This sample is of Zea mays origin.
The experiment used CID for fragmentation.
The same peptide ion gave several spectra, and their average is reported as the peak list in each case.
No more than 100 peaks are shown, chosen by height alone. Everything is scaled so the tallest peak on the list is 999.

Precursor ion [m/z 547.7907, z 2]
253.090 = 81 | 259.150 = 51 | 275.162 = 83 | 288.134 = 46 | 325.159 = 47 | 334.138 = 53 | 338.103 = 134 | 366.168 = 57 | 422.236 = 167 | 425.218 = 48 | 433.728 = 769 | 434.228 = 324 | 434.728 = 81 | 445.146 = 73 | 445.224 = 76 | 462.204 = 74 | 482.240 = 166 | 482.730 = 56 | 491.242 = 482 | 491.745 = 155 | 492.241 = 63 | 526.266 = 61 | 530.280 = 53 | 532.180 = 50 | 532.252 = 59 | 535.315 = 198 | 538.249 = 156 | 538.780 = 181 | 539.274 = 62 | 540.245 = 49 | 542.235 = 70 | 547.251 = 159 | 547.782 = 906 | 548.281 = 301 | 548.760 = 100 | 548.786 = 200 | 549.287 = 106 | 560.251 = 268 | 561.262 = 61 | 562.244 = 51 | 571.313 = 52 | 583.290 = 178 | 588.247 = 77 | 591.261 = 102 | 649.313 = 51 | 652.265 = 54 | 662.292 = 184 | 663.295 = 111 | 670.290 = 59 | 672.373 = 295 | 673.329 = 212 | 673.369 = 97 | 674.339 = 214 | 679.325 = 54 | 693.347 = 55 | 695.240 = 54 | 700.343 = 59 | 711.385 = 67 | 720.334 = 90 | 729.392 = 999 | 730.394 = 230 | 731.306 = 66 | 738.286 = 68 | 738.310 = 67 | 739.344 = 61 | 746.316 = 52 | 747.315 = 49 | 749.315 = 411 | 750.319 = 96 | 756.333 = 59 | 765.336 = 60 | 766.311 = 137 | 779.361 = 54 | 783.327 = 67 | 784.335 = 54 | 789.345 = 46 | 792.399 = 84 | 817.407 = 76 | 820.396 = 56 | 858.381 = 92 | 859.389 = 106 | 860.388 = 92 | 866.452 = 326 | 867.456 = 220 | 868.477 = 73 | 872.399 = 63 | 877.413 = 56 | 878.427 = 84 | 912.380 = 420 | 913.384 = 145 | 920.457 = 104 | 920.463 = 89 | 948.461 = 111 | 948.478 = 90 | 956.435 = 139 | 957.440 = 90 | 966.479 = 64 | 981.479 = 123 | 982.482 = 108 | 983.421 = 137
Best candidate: IDHGHLFGAK
ID confidence: confident
PTMs: none
Molecular formula: C50H75N15O13
Monoisotopic mass: 1093.5669 Da
Explained intensity: 60%
Stretches of unproven order: none
Peak assignments: 275.162 y3; 422.236 y4; 535.315 y5; 672.373 y6; 729.392 y7; 866.452 y8; 433.728 y8++; 981.479 y9; 491.242 y9++; 366.168 b3; 560.251 b5; 673.329 b6; 820.396 b7; 877.413 b8; 948.461 b9; 425.218 y8-NH3++; 482.240 y9-H2O++; 482.730 y9-NH3++; 542.235 b5-H2O; 859.389 b8-H2O; 532.252 a5; 792.399 a7; 920.457 a9; 538.780 parent-H2O++; 539.274 parent-NH3++; 547.782 parent++; 253.090 int. DH; 445.224 int. HGHL; 434.228 y8++ isotope; 434.728 y8++ 2nd isotope; 491.745 y9++ isotope; 492.241 y9++ 2nd isotope; 548.281 parent++ isotope; 548.786 parent++ 2nd isotope; 549.287 parent++ 3rd isotope; 561.262 b5 isotope; 673.369 y6 isotope; 730.394 y7 isotope; 860.388 b8-H2O isotope; 867.456 y8 isotope; 982.482 y9 isotope